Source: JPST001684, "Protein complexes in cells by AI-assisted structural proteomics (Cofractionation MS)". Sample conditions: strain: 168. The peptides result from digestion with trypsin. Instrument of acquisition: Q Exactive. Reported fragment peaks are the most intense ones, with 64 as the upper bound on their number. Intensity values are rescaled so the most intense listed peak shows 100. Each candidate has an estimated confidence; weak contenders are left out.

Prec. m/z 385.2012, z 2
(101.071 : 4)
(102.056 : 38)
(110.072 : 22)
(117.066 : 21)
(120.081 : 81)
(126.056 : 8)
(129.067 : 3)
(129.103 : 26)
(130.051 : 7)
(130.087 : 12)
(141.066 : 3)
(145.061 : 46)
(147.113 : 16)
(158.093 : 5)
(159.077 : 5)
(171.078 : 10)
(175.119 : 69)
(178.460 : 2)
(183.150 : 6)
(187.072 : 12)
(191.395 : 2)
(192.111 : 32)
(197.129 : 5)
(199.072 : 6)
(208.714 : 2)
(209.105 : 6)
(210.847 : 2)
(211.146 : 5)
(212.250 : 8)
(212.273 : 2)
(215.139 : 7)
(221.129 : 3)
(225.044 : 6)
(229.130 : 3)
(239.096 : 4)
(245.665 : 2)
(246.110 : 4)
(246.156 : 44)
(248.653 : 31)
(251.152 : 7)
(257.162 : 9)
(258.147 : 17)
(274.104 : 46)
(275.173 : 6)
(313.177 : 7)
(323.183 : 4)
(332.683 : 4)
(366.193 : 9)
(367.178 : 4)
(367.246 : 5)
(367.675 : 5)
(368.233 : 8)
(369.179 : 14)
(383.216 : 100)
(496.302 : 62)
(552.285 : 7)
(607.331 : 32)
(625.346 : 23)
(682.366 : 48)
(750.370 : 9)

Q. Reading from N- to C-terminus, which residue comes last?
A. R, arginine.

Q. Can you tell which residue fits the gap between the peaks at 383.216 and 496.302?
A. Measured gap 113.086 versus residue mass 113.084: a match to leucine or isoleucine (L/I).

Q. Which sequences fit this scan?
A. SGEIHAR 99%

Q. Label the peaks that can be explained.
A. imm(E) 102.056, imm(H) 110.072, a2 117.066, b2 145.061, y1-NH3 158.093, internal GE-CO 159.077, y1 175.119, internal GE 187.072, internal HA 209.105, y2-NH3 229.130, a3 246.110, y2 246.156, y4 2+ 248.653, internal IH 251.152, b3 274.104, y5 2+ 313.177, y6-H2O 2+ 332.683, y3-NH3 366.193, b4-H2O 369.179, y3 383.216, y4 496.302, y5-H2O 607.331, y5 625.346, y6 682.366

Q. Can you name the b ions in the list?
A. b2 and b3.

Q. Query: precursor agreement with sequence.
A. Compared with the calculated m/z (385.2012), the error amounts to 0.0 ppm.

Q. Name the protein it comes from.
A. Ribose import ATP-binding protein RbsA (rbsA, P36947), residues 472 to 478.

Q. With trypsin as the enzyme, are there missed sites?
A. There are none.